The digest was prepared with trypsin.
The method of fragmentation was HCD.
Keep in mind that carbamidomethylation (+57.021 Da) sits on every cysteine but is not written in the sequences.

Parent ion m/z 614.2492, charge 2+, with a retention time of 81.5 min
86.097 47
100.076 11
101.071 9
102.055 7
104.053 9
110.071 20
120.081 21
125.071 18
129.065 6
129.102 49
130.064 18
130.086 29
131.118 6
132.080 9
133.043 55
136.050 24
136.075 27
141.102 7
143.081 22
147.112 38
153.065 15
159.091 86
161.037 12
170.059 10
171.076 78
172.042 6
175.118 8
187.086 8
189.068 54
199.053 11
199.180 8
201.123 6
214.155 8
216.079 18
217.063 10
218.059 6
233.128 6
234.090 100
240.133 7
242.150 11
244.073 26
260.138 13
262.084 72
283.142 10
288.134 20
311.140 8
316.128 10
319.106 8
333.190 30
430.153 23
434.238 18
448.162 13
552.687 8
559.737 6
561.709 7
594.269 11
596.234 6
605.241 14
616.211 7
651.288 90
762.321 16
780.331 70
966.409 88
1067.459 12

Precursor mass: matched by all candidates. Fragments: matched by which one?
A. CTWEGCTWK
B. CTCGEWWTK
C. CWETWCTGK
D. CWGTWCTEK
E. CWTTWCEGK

The answer is A.

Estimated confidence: 99%
Marked peaks:
147.112  y1
333.190  y2
434.238  y3
594.269  y4
651.288  y5
780.331  y6
966.409  y7
1067.459  y8
262.084  b2
448.162  b3
129.102  y1-H2O
130.086  y1-NH3
762.321  y6-H2O
244.073  b2-H2O
430.153  b3-H2O
616.211  b5-H2O
133.043  a1
234.090  a2
605.241  precursor-H2O^2+
218.059  internal GC
260.138  internal TW-CO
288.134  internal TW
316.128  internal WE
319.106  internal GCT
102.055  Imm-E
159.091  Imm-W